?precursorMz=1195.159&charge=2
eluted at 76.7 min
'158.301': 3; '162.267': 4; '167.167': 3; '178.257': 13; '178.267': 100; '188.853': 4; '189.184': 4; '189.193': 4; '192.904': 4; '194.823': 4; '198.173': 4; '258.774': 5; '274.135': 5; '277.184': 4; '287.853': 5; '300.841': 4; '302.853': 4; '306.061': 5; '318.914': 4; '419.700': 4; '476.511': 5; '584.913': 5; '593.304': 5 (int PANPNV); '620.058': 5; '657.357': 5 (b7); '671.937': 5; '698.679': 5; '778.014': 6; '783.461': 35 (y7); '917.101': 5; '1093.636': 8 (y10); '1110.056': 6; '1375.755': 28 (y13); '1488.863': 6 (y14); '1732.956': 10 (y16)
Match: AVASLNTPFIPANPNVPPLESIK (confidence 60%)

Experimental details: Putamen and entorhinal cortex patches lysed in RIPA; 5 µg protein short SDS-PAGE, in-gel trypsin digestion, peptide extraction; label-free LC-MS/MS on Orbitrap Fusion Lumos. Experimental condition: organism: Papio (baboon). The digesting enzyme was trypsin. Tandem mass spectra were obtained on Orbitrap Fusion Lumos by means of HCD fragmentation.